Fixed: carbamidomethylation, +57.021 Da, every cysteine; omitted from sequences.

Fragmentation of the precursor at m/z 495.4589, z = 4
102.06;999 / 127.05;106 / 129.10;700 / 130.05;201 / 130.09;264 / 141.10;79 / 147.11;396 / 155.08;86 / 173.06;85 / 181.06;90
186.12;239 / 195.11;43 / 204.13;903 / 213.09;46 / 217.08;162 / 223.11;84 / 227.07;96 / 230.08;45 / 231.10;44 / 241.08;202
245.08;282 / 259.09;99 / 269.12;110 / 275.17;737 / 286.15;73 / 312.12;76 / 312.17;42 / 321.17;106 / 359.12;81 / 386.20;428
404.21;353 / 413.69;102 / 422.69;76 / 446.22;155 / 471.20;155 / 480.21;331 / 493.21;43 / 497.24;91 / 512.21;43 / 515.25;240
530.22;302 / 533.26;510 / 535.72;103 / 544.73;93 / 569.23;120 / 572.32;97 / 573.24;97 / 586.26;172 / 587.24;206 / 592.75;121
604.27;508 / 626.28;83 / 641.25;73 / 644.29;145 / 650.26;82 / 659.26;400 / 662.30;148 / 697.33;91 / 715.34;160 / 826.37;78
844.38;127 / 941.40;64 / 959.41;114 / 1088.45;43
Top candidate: EREDGKEDEGGN[Deamidated]EEEAGK (near certain)
Formula: C76H119N23O39
Organism: Homo sapiens
Order not shown by the fragments: E1-R2, E3-D4, G11-N12
Peak labels: 102.06 -> a1 | 204.13 -> y2 | 275.17 -> y3 | 129.10 -> y1-H2O | 533.26 -> y5 | 386.20 -> y4-H2O | 659.26 -> b12++ | 147.11 -> y1 | 404.21 -> y4 | 480.21 -> b8++ | 530.22 -> b4 | 245.08 -> int(ED) | 130.09 -> y1-NH3 | 515.25 -> y5-H2O | 186.12 -> y2-H2O | 587.24 -> b5 | 241.08 -> int(EE-H2O) | 217.08 -> int(ED-CO) | 715.34 -> b6 | 471.20 -> b8-H2O++ | 662.30 -> y6 | 644.29 -> y6-H2O | 844.38 -> b7 | 592.75 -> b11-H2O++ | 569.23 -> b5-H2O | 959.41 -> b8 | 269.12 -> b2-NH3 | 535.72 -> b9-H2O++ | 413.69 -> b7-H2O++ | 259.09 -> int(EE) | 573.24 -> b10++ | 227.07 -> int(ED-H2O) | 544.73 -> b9++ | 697.33 -> b6-H2O | 173.06 -> int(DG) | 650.26 -> b12-H2O++ | 359.12 -> int(DEGG) | 826.37 -> b7-H2O | 422.69 -> b7++ | 286.15 -> b2 | 941.40 -> b8-H2O | 230.08 -> int(GGN[Deamidated]) | 231.10 -> int(EE-CO) | 512.21 -> b4-H2O | 1088.45 -> b9

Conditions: Species sampled: Homo sapiens. Conditions of this sample: material: T lymphocyte nuclei; extract: TiO2 phosphopeptide enrichment; silac mix: resting vs IL-2 stimulated 5 min. The protein sample was treated with trypsin for digestion. Ions fragmented via HCD.